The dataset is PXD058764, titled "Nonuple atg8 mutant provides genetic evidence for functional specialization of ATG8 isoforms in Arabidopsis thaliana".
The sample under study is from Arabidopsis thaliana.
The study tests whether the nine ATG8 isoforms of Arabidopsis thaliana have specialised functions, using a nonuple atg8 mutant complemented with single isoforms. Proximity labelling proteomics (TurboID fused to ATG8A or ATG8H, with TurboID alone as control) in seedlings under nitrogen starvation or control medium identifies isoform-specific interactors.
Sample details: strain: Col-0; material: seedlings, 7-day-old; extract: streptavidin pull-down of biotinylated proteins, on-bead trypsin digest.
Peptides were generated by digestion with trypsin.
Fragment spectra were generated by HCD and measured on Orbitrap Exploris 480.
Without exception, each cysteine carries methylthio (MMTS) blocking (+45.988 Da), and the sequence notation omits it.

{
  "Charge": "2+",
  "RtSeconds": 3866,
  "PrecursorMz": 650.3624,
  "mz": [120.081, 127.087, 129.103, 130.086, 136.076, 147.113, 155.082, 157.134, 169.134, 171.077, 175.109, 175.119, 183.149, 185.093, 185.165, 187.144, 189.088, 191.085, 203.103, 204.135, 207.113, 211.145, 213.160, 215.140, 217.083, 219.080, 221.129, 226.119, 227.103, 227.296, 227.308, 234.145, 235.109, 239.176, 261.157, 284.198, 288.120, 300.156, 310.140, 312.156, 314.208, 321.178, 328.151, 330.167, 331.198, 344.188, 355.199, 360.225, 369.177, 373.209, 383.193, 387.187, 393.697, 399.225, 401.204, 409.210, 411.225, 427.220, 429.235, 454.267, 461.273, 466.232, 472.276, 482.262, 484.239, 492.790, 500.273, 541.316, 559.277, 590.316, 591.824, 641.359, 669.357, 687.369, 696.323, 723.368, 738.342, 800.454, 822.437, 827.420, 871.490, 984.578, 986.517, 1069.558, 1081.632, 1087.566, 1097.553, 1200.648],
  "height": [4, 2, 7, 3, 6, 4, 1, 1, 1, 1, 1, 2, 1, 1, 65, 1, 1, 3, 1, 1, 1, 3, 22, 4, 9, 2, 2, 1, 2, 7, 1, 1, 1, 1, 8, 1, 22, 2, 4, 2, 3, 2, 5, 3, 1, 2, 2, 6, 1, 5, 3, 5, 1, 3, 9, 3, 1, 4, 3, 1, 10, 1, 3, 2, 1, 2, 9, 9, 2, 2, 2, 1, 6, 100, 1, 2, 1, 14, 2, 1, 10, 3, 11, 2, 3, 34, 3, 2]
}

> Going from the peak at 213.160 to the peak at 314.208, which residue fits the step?
Difference 101.048, in line with threonine (T) (residue mass 101.048).

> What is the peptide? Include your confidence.
- VITDAIPETVGGK - 0.99

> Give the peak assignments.
y1 (147.113), y2 (204.135), y3 (261.157), y4 (360.225), y5 (461.273), y6 (590.316), y7 (687.369), y7(2+) (344.188), y8 (800.454), y9 (871.490), y10 (986.517), y11 (1087.566), y12 (1200.648), b2 (213.160), b3 (314.208), b4 (429.235), b5 (500.273), y1-18 (129.103), y1-17 (130.086), y7-18 (669.357), y11-18 (1069.558), y12-18(2+) (591.824), b4-18 (411.225), b5-18 (482.262), a2 (185.165), a5 (472.276), precursor-18(2+) (641.359), int IP-28 (183.149), int IT-28 (187.144), int TD-28 (189.088), int IP (211.145), int IT (215.140), int TD (217.083), int PE (227.103), int TDA (288.120), int DAI (300.156), int PET-18 (310.140), int ITD-18 (312.156), int PET (328.151), int ITD (330.167), int ETVG (387.187), int ITDA (401.204), int PETV (427.220), int PETVG (484.239)

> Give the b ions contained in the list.
b2, b3, b4 and b5.

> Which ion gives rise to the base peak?
mz=687.369; ion=y7; description=the last 7 residues (PETVGGK), charge 1+

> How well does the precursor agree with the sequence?
m/z calculated: 650.3614. Resulting error: +1.6 ppm.